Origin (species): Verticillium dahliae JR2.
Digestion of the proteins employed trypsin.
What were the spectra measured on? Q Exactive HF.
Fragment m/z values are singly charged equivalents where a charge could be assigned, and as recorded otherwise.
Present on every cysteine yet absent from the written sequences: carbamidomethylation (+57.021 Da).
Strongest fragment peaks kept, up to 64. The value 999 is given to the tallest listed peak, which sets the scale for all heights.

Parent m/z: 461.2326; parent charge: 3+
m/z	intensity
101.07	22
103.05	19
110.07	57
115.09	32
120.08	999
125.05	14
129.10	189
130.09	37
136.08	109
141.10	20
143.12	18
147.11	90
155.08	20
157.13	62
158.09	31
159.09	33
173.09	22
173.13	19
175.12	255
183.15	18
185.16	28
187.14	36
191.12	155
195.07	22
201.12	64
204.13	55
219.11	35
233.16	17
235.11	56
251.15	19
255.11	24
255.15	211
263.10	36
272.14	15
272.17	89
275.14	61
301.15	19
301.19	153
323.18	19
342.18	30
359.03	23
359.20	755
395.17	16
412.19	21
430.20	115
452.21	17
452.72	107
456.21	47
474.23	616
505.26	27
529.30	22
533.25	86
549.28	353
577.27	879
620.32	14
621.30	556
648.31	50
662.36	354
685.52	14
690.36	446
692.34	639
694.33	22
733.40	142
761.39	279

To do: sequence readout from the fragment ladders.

From precursor m/z 461.2326 and charge 3+, the neutral mass comes to 1380.676 Da.

y ions: C-terminus first, starting mass water plus a proton (19.018):
y1 175.12: +156.10 = R
y2 272.17: +97.05 = P
y3 359.20: +87.03 = S
y4 474.23: +115.03 = D
y5 621.30: +147.07 = F
y6 692.34: +71.04 = A
MH+ minus the last y ion: 689.34 = an unresolved gap

b ladder, starting at 1.007 for a proton, read from the N-terminus:
b2 272.14: +271.13 = maybe D + R; order not shown
b4 430.20: +158.06 = maybe A + S, or G + T; order not shown
b5 577.27: +147.07 = F
b6 690.36: +113.09 = L/I
b7 761.39: +71.03 = A

Partial sequence: [271.13][158.06]FLAFDSPR. I and L are not distinguished.

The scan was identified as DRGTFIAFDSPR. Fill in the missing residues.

271.13 Da is DR, whose residues add up to 271.128.
158.06 Da is GT, whose residues add up to 158.069.
Calculated mass 1380.679 Da; observed 1380.676 Da.

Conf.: almost certain
Matched peaks:
mz,ion
120.08,immonium F
158.09,y1-NH3
175.12,y1
191.12,AF-CO internal
219.11,AF internal
235.11,FD-CO internal
255.15,y2-NH3
263.10,FD internal
272.14,b2
272.17,y2
342.18,y3-NH3
359.20,y3
412.19,b4-H2O
430.20,b4
474.23,y4
549.28,a5
577.27,b5
621.30,y5
662.36,a6
690.36,b6
692.34,y6
733.40,a7
761.39,b7